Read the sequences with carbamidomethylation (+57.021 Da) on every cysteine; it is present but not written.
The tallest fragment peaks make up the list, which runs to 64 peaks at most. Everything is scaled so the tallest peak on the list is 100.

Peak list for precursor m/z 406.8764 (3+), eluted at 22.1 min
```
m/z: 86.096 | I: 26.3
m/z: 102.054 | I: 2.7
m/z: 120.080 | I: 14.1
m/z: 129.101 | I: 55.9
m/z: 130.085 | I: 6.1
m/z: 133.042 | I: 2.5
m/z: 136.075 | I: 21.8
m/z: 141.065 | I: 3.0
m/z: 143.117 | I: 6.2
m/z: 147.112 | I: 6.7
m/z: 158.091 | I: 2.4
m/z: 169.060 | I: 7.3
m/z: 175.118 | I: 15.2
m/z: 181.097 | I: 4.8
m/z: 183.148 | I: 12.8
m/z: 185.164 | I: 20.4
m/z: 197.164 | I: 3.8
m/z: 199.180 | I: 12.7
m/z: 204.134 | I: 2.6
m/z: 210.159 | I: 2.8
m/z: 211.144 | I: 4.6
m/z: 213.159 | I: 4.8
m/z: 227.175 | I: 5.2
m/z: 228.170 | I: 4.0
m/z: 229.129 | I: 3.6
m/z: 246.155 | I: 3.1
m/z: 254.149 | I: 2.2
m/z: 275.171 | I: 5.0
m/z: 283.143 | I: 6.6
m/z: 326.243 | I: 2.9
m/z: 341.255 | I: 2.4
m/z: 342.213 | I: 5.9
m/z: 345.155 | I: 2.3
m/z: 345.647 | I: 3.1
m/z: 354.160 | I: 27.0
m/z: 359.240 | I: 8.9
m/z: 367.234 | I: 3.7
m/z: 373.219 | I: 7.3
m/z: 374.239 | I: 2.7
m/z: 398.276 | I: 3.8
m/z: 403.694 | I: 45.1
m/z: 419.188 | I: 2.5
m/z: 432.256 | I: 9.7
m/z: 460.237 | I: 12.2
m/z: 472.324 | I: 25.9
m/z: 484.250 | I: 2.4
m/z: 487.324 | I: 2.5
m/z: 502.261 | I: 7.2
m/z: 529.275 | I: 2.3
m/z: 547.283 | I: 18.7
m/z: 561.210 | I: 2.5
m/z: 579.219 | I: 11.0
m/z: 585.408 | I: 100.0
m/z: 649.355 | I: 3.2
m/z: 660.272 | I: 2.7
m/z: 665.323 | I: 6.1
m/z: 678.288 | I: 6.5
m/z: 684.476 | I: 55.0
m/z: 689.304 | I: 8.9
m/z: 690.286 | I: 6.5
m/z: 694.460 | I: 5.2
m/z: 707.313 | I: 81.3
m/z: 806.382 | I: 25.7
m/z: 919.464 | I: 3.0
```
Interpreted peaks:
y1 +K 147.11
y3 +RE 432.26
y4 +D 547.28
y5 +C 707.31
y5^2 354.16
y6 +V 806.38
y6^2 403.69
y7 +I 919.46
y7^2 460.24
y1-H2O 129.10
y1-NH3 130.09
y4-H2O 529.28
y5-H2O 689.30
y5-NH3 690.29
y5-H2O^2 345.16
y5-NH3^2 345.65
b2-H2O 169.06
a1 102.05
internal LIV 326.24
internal CDRE 561.21
immonium L/I 86.10
immonium C(cam) 133.04
Top hit: EGLIVCDREK
Match probability: 0.99
Next best: none in contention
Modifications: only the fixed ones | Chemical formula: C50H87N15O18S | Error: -0.0 ppm | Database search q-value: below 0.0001 | Protein match: Protein TRIGALACTOSYLDIACYLGLYCEROL 2 (KIW84_055277, A0A9D4WXR6) | Location: 207-216 | Protein's organism: Pisum sativum | Order taken from the database: E1-L3, R8-E9
Likely co-fragmented peptide: KVIILAR [z=2] - y1 175.12, b2 228.17, y2 246.16, b3 341.26, y3 359.24, y4 472.32, y5 585.41, y6 684.48

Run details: The biological material was derived from Lathyrus oleraceus. Conditions of this sample: material: chloroplast membrane fraction; extract: sucrose gradient membrane fraction, in-gel tryptic digest. Enzymatic digestion was performed using trypsin. Spectra from Orbitrap Eclipse.